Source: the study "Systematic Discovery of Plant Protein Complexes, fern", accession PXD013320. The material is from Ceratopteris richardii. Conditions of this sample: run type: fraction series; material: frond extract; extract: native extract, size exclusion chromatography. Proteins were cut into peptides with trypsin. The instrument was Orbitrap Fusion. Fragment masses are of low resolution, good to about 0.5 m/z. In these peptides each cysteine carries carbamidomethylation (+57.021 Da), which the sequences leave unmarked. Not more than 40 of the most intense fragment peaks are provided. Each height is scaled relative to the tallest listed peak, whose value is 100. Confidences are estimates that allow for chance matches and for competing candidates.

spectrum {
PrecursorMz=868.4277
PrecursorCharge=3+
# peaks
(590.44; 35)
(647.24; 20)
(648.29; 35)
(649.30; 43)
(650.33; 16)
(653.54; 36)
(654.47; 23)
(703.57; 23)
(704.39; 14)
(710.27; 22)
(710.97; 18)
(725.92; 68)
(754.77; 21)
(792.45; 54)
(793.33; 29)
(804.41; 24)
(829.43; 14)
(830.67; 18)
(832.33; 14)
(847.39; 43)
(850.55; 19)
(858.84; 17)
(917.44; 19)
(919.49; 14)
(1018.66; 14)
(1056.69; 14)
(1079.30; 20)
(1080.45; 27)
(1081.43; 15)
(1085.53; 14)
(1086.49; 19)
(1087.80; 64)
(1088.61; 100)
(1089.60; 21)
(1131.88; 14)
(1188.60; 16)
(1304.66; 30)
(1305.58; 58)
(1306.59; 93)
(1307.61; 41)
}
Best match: IDLSPGTLM(+15.99)HHDHDVGAVVVGFDR
Match confidence: 90%
Formula: C113H175N33O36S
Precursor mass error: +0.6 ppm
Bonds covered: 6 of 23
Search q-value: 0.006
Source protein: phosphoglycolate phosphatase (KP509_22G080300, A0A8T2S6Q7)
Marked peaks: 725.92 = y20^3; 754.77 = y21^3; 792.45 = y22^3; 830.67 = y15^2; 919.49 = y9; 1018.66 = y10; 1087.80 = y20^2; 1131.88 = y21^2